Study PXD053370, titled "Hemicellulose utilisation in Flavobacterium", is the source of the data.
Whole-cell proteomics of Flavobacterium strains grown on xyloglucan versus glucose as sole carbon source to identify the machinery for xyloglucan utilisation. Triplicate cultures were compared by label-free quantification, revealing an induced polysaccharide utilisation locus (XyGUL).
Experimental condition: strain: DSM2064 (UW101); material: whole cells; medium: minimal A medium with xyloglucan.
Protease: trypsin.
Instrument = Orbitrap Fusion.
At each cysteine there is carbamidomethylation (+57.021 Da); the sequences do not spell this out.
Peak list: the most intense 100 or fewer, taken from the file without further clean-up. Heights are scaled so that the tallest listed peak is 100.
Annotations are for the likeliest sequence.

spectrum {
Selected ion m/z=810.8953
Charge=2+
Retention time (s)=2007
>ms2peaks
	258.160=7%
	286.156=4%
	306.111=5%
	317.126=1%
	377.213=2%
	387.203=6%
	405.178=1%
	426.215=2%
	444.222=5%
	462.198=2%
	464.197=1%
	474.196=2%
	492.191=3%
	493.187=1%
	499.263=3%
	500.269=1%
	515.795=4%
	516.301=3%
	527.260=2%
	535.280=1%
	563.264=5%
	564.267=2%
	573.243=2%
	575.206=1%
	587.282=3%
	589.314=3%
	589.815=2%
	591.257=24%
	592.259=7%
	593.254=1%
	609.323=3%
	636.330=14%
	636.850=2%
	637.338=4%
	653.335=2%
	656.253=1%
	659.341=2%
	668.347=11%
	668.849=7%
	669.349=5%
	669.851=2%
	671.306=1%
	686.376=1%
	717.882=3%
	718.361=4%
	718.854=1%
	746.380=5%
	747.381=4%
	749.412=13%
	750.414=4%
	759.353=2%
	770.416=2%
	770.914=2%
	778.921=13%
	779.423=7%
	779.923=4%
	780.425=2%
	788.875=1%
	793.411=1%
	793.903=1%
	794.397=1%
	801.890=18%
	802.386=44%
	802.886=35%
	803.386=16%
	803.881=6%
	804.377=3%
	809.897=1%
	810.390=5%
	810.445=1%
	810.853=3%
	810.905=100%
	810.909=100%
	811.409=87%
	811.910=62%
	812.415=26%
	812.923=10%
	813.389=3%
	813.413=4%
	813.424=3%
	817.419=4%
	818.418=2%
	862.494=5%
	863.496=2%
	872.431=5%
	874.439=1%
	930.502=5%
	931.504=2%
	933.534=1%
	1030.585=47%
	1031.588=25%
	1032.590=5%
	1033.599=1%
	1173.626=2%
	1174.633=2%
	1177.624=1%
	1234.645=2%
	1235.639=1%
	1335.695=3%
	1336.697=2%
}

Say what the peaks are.
y(5)	609.323
y(6) +H	746.380
y(7) +A	817.419
y(8) +L	930.502
y(11) +GSV	1173.626
y(13)++ +MM	718.361
b(3) +QGM	317.126
p-H2O++	801.890
p-NH3++	802.386
y(6) isotope	747.381
p-NH3++ isotope	802.886
p-NH3++ 2nd isotope	803.386
p-NH3++ 3rd isotope	803.881
y(7) isotope	818.418
y(8) isotope	931.504
y(11) isotope	1174.633

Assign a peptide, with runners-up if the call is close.
QGMMGSVLAHYEGIK (99%)
Likely co-fragmented peptide: WVTGM(ox)PALLTSATTR [z=2] - b(2) 286.156, y(3) 377.213, b(3) 387.203, b(4) 444.222, y(5) 535.280, b(5) 591.257, y(6) 636.330, y(7) 749.412, b(7) 759.353, y(8) 862.494, b(8) 872.431, y(9) 933.534, y(10) 1030.585, y(11) 1177.624, y(12) 1234.645, y(13) 1335.695